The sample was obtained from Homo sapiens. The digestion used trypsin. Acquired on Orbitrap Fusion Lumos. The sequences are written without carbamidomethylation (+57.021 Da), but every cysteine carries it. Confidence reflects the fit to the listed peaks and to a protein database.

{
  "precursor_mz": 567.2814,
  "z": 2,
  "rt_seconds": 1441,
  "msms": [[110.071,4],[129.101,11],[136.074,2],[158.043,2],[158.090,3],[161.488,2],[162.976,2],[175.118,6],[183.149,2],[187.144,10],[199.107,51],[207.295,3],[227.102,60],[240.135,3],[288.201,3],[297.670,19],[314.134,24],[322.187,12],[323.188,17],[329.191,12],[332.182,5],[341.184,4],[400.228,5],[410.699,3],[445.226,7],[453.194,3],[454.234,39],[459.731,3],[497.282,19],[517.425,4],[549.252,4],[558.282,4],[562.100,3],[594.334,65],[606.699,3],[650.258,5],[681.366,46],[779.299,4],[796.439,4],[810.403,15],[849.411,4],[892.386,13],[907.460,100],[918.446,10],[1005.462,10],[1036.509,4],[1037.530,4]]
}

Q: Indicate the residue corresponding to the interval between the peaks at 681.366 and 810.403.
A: Delta = 129.037; match: glutamate (E) (residue mass 129.043).

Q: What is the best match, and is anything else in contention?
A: PEPESPPAPGR
Assignment confidence: 99%

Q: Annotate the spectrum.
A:
- y1, 175.12
- y3, 329.19
- y4, 400.23
- y5, 497.28
- y6, 594.33
- y6(2+), 297.67
- y7, 681.37
- y7(2+), 341.18
- y8, 810.40
- y9, 907.46
- y9(2+), 454.23
- y10, 1036.51
- b2, 227.10
- b4, 453.19
- y1-17, 158.09
- y7-18(2+), 332.18
- y9-18(2+), 445.23
- a2, 199.11
- int. PES, 314.13

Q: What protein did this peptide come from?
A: Lipase maturation factor 1 (LMF1, Q96S06), residues 25 to 35.